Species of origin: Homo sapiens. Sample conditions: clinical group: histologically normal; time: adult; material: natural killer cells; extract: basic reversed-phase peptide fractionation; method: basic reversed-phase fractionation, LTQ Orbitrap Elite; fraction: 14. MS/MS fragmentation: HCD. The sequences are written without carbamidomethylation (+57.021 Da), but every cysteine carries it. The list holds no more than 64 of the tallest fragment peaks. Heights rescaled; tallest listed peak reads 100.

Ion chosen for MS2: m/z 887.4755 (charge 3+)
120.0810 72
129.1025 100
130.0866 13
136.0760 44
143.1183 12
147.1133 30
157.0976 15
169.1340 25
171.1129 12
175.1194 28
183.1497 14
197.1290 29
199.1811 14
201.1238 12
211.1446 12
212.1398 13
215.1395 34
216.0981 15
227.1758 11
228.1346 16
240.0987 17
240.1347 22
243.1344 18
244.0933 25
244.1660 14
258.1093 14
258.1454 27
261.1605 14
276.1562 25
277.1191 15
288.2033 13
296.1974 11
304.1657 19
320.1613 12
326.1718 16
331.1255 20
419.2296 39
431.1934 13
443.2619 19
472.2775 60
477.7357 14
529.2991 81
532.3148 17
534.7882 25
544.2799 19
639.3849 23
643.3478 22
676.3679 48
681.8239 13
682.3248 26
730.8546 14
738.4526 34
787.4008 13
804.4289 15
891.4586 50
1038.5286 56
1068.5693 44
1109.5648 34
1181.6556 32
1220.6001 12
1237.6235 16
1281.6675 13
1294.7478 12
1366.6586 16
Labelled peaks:
Imm-F: 120.08
y(1)-H2O: 129.10
y(1)-NH3: 130.09
y(1): 147.11
int(PV-CO): 169.13
int(PV): 197.13
int(LL-CO): 199.18
int(LS): 201.12
int(EL-CO): 215.14
int(SQ): 216.10
int(LL): 227.18
int(NL): 228.13
int(EQ-H2O): 240.10
int(EL): 243.13
int(NE): 244.09
int(EQ): 258.11
y(2)-H2O: 258.15
y(2): 276.16
int(PVV): 296.20
int(PVE): 326.17
int(SNE): 331.13
b(4): 443.26
y(4): 472.28
y(5): 529.30
b(10)(2+): 534.79
b(6): 639.38
y(6): 676.37
b(7): 738.45
y(7)-NH3: 787.40
y(7): 804.43
y(8): 891.46
y(9): 1038.53
b(10): 1068.57
y(10): 1109.56
b(11): 1181.66
y(11)-NH3: 1220.60
y(11): 1237.62
b(12): 1294.75
y(12): 1366.66
Suggested sequence: KNLSPVVSNELLEQAFSQFGPVEK [0.99]
Modified residues: none | Chemical formula: C120H190N30O38 | Calculated mass: 2659.3857 Da | Precursor error: +7.1 ppm | Bonds covered: 16 of 23 | Protein match: Paraspeckle component 1 (PSPC1, Q8WXF1) | Residues: 161-184 | Organism: Homo sapiens | Neutral mass: 2659.405 Da | Order not fixed by the main ion series: K1-S4, P5-V6, S8-E10, P21-V22